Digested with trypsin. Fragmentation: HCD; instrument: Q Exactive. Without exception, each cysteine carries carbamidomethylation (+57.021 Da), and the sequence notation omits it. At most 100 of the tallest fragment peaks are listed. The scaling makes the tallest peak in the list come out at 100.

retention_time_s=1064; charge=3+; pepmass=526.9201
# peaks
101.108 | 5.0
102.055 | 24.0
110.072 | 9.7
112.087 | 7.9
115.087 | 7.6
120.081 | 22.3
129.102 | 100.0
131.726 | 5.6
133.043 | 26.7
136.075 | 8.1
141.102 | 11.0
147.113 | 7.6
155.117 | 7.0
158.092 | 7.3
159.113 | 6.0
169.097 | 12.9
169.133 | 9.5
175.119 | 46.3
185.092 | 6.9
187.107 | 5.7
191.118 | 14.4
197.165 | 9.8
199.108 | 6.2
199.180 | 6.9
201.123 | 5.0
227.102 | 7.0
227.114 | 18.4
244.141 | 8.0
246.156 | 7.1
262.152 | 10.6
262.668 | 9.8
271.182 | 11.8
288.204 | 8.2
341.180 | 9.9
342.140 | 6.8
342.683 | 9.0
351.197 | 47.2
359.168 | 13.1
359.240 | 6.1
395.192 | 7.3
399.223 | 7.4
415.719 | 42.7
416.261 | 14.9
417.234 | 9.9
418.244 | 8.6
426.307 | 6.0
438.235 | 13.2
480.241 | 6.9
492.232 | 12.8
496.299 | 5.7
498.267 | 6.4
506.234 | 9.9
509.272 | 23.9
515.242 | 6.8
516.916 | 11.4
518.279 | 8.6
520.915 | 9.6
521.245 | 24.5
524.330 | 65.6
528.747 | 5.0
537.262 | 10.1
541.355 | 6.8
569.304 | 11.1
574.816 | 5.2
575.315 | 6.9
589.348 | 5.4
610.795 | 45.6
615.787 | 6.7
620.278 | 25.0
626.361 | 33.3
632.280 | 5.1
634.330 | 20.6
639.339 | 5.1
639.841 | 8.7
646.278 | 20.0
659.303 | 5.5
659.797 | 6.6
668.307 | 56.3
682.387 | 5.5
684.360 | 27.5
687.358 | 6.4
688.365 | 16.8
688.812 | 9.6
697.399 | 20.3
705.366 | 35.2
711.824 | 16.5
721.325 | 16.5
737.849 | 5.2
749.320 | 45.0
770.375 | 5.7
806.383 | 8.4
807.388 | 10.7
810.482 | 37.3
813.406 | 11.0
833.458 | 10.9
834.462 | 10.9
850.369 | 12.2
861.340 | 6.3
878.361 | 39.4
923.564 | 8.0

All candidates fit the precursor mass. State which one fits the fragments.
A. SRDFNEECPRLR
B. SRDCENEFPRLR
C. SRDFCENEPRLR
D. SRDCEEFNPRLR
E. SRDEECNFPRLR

SRDFNEECPRLR, choice A.

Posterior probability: 99%
Fragment matches: 102.055 [E immonium]; 112.087 [R-17 immonium]; 120.081 [F immonium]; 133.043 [C(cam) immonium]; 158.092 [y1-17]; 175.119 [y1]; 227.114 [b2-17]; 244.141 [b2]; 262.668 [y4-17^2]; 271.182 [y4^2]; 288.204 [y2]; 342.140 [b3-17]; 342.683 [y5-17^2]; 351.197 [y5^2]; 359.168 [b3]; 415.719 [y6^2]; 480.241 [y7^2]; 506.234 [b4]; 520.915 [parent-18^3]; 521.245 [parent-17^3]; 524.330 [y4-17]; 528.747 [y8-17^2]; 537.262 [y8^2]; 541.355 [y4]; 610.795 [y9^2]; 620.278 [b5]; 646.278 [b10^2]; 659.303 [y10-18^2]; 659.797 [y10-17^2]; 668.307 [y10^2]; 684.360 [y5-17]; 721.325 [a6]; 737.849 [y11-17^2]; 749.320 [b6]; 813.406 [y6-17]; 850.369 [a7]; 861.340 [b7-17]; 878.361 [b7]